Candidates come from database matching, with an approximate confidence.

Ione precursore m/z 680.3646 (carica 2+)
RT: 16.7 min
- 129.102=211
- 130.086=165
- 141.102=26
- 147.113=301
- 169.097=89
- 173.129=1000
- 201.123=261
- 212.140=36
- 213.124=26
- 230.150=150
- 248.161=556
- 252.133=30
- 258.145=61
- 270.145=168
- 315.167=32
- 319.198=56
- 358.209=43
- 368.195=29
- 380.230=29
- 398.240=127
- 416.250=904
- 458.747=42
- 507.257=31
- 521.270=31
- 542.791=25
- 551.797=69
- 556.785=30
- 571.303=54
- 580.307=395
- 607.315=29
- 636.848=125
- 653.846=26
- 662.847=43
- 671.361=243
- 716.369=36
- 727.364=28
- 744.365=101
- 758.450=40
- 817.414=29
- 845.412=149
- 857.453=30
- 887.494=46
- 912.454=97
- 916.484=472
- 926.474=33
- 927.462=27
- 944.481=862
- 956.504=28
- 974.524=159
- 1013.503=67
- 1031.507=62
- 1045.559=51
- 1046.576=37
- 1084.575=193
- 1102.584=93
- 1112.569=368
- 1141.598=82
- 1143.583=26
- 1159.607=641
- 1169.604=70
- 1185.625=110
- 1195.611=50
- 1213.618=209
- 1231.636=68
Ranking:
1) SLGGASERSVPATK [99%]
Error: -0.5 ppm
Cleavages seen: 12 of 13
Ion assignments:
mz,ion
129.102,y1-H2O+
130.086,y1-NH3+
141.102,int PA-CO
147.113,y1+
169.097,int PA
173.129,a2+
201.123,b2+
230.150,a3+
248.161,y2+
252.133,int PAT-H2O
258.145,b3+
270.145,int PAT
315.167,b4+
319.198,y3+
368.195,b5-H2O+
398.240,y4-H2O+
416.250,y4+
521.270,b11++
542.791,y11-H2O++
551.797,y11++
556.785,b12++
571.303,y12-H2O++
580.307,y12++
607.315,b13++
636.848,y13++
671.361,precursor-H2O++
758.450,y7+
817.414,a9+
845.412,b9+
887.494,y8+
916.484,a10+
926.474,b10-H2O+
927.462,b10-NH3+
944.481,b10+
974.524,y9+
1045.559,y10+
1084.575,y11-H2O+
1102.584,y11+
1112.569,b12+
1141.598,y12-H2O+
1159.607,y12+
1185.625,a13+
1195.611,b13-H2O+
1213.618,b13+

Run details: Fragmentation type: HCD. Source: synthetic peptides.